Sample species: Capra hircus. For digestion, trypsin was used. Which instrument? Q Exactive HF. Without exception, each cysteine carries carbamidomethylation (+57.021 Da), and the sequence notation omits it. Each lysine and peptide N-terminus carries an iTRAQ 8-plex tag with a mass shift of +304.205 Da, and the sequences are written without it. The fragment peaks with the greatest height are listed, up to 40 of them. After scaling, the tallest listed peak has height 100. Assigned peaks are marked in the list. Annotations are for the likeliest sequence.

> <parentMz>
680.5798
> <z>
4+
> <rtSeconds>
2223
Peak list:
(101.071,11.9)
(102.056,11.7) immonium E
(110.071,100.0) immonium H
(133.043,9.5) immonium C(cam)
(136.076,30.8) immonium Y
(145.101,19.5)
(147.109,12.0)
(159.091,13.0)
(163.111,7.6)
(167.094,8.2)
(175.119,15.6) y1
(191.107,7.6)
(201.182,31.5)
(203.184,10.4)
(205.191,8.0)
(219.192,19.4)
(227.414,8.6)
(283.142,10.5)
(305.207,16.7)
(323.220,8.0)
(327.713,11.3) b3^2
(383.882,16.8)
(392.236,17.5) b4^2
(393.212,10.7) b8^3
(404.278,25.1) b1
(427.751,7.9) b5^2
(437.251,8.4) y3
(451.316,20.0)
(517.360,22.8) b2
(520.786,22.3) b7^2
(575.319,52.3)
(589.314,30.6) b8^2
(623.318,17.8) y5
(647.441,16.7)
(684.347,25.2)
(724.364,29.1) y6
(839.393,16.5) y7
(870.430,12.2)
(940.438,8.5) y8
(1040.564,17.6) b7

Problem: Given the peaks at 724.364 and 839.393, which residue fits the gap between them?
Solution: Observed difference: 115.029. Matching residue: asparagine (N) with deamidation. Residue mass: 115.027.

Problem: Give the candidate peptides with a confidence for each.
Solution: VLHEAEGHIVTCETN(deam)TGEVYR
Match confidence: 90%